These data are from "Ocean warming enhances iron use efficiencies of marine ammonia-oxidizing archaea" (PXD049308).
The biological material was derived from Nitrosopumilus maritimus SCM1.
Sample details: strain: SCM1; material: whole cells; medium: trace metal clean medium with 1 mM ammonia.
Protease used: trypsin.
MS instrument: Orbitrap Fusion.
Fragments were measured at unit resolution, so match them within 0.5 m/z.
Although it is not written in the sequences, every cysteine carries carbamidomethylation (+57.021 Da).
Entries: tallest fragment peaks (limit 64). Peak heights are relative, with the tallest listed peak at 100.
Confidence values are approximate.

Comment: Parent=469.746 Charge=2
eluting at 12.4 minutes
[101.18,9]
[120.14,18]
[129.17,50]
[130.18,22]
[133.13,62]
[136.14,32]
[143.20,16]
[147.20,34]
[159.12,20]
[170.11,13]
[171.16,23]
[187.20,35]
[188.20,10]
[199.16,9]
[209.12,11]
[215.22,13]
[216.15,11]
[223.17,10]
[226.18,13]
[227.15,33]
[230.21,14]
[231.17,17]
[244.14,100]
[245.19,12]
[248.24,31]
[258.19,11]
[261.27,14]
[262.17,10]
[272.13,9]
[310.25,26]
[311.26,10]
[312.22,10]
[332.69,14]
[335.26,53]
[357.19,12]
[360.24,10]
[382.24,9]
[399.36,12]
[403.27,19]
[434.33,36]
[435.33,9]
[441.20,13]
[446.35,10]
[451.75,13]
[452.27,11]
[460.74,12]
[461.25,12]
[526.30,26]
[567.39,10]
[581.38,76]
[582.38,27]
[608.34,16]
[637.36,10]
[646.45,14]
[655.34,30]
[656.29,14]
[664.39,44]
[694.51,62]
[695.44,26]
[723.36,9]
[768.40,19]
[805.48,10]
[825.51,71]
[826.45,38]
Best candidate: LGIESEYK 0.99
PTMs: none
Calculated mass: 937.4757 Da
Explained intensity: 28%
Backbone bonds with an ion: 6 of 7
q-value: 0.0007
Protein: Methionine--tRNA ligase (metG, A9A2E8)
Residues: 304-311
Species: Nitrosopumilus maritimus
Order not shown by the fragments: S5-E6
Marked peaks:
- 129.17: y1-H2O
- 136.14: imm(Y)
- 143.20: a2
- 147.20: y1
- 171.16: b2
- 310.25: y2
- 460.74: parent-H2O++
- 526.30: y4
- 637.36: y5-H2O
- 655.34: y5
- 656.29: y5 13C
- 768.40: y6
- 825.51: y7
- 826.45: y7 13C